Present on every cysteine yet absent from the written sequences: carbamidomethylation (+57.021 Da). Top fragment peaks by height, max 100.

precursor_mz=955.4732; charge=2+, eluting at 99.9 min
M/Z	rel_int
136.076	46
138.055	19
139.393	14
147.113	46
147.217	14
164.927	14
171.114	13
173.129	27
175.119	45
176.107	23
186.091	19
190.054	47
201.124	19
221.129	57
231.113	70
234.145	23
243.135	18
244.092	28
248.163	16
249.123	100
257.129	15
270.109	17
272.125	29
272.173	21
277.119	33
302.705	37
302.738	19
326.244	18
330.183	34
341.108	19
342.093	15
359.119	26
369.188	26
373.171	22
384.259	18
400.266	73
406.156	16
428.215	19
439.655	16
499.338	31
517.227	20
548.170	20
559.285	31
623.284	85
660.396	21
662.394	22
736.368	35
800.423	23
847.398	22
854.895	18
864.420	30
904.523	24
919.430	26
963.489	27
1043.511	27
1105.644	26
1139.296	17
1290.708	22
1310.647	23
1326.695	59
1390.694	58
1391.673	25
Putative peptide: FTVGDPTTQVQIGAM[+15.9949]NSK
Posterior probability: 90%
Mods: oxidation on M15 | Precursor mass error: +3.5 ppm | Matched intensity: 43% | Taxon: Caenorhabditis elegans | Neutral mass: 1908.932 Da | Stretches of unproven order: F1-T2, V3-D5, P6-Q9, G13-N16
Fragment assignments: 147.113 -> y1, 234.145 -> y2, 623.284 -> y6, 736.368 -> y7, 864.420 -> y8, 963.489 -> y9, 1390.694 -> y13, 249.123 -> b2, 559.285 -> y6-CH4SO, 800.423 -> y8-CH4SO, 847.398 -> y8-NH3, 231.113 -> b2-H2O, 330.183 -> b3-H2O, 1326.695 -> b13-H2O, 221.129 -> a2, 270.109 -> int GDP, 272.125 -> int VGD, 373.171 -> int TVGD, 428.215 -> int PTTQ

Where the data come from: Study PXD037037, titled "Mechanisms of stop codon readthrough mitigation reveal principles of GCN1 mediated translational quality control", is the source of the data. The study's record names Caenorhabditis elegans and Homo sapiens. Protease used: trypsin. Mass spectrometer Q Exactive HF, fragmentation HCD.